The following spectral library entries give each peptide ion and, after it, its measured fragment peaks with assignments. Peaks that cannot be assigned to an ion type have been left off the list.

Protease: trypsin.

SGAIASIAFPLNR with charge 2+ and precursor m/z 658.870
(717.403, 100.0) y6
(988.557, 99.7) y9
(917.519, 84.7) y8
(216.098, 68.2) b3
(499.297, 60.0) y4
(646.368, 50.6) y5
(830.486, 37.4) y7
(120.081, 37.1) imm(F)
(175.119, 26.0) y1
(329.180, 24.9) b4
(301.186, 23.6) a4
(157.133, 21.1) internal-AI-CO
(469.239, 17.3) b6-H2O
(400.219, 16.7) b5
(145.061, 15.6) b2
(201.123, 15.4) internal-SI
(173.129, 15.3) internal-SI-CO
(185.128, 14.8) internal-AI
(482.271, 13.6) y4-NH3
(242.150, 6.7) internal-GAI
(311.172, 6.6) b4-H2O
(272.160, 6.1) internal-IAS
(372.223, 6.1) a5
(254.149, 6.0) internal-IAS-H2O
(198.087, 5.8) b3-H2O
(970.548, 5.2) y9-H2O
(158.092, 4.4) y1-NH3
Reliability: 0.99